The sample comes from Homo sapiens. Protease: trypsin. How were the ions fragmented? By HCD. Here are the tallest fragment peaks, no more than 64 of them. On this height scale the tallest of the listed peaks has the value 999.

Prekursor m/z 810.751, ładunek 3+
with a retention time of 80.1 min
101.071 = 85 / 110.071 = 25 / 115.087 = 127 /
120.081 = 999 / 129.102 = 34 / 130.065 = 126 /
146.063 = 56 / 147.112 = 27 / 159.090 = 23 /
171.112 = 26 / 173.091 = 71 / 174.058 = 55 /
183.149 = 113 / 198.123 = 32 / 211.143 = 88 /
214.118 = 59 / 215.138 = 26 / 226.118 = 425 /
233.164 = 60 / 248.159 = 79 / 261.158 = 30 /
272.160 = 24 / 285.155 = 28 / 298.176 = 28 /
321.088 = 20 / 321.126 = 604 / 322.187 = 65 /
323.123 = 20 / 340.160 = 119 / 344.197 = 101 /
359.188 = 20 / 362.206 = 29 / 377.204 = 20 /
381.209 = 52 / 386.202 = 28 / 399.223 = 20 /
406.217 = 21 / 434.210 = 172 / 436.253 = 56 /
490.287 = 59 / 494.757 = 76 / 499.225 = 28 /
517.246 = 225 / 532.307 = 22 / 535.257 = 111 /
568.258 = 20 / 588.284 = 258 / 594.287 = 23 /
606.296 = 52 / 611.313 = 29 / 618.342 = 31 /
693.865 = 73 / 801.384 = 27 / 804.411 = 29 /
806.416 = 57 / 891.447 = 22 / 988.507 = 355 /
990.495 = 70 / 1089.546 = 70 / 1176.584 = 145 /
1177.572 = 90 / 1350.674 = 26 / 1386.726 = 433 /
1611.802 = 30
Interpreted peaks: Q immonium (101.07); F immonium (120.08); y1-H2O+ (129.10); a1+ (146.06); y1+ (147.11); W immonium (159.09); internal AV (171.11); internal TA (173.09); b1+ (174.06); internal PL-CO (183.15); internal PQ-CO (198.12); internal PL (211.14); internal VN (214.12); internal LT (215.14); internal PQ (226.12); internal FL-CO (233.16); y2+ (248.16); internal FL (261.16); internal TAV (272.16); internal AVN (285.16); internal PLS (298.18); b2+ (321.13); internal NPQ (340.16); internal FLT-H2O (344.20); y3-H2O+ (359.19); internal FLT (362.21); y3+ (377.20); internal TAVN (386.20); internal PLST (399.22); a3+ (406.22); b3+ (434.21); internal PQPL (436.25); y4+ (490.29); y8++ (494.76); internal PSWQ (499.23); b4-H2O+ (517.25); b4+ (535.26); b5-H2O+ (588.28); b5+ (606.30); y5+ (618.34); y12++ (693.87); b7-H2O+ (801.38); y14++ (806.42); y7+ (891.45); y8+ (988.51); y18-NH3++ (990.50); y9+ (1089.55); y10+ (1176.58); y12+ (1386.73)
Call: (+42.01)-MFLTAVNPQPLSTPSWQIETK (almost certain, 99%)
Monoisotopic mass: 2429.2301 Da | Source protein: Cilia- and flagella-associated protein 107 (CFAP107, Q8N1D5) | Location: 1-21 | Protein's organism: Homo sapiens | Observed mass: 2429.231 Da